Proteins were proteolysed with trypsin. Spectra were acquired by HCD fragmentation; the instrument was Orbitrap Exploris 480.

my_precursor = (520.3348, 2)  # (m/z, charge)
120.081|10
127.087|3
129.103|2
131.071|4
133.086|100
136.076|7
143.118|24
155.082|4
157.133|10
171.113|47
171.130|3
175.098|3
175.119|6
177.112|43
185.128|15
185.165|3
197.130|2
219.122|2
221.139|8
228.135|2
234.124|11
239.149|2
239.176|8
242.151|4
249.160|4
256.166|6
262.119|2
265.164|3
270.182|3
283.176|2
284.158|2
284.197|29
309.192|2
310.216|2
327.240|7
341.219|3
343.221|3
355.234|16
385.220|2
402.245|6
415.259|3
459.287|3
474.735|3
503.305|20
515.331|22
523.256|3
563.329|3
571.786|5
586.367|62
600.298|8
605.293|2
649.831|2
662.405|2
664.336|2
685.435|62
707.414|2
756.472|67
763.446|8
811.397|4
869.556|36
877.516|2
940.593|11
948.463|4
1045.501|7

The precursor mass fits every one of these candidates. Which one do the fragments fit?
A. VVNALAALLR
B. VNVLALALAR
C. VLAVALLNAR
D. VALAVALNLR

D fits best.

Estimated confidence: high
Peaks accounted for:
a2 143.118
internal AL-CO 157.133
b2 171.113
y1 175.119
internal AL 185.128
internal LN 228.135
internal AVA 242.151
internal ALA 256.166
b3 284.197
a4 327.240
internal LNL 341.219
y6++ 343.221
b4 355.234
y3-NH3 385.220
y3 402.245
y4 515.331
y5 586.367
y6 685.435
y7 756.472
y8 869.556
y9 940.593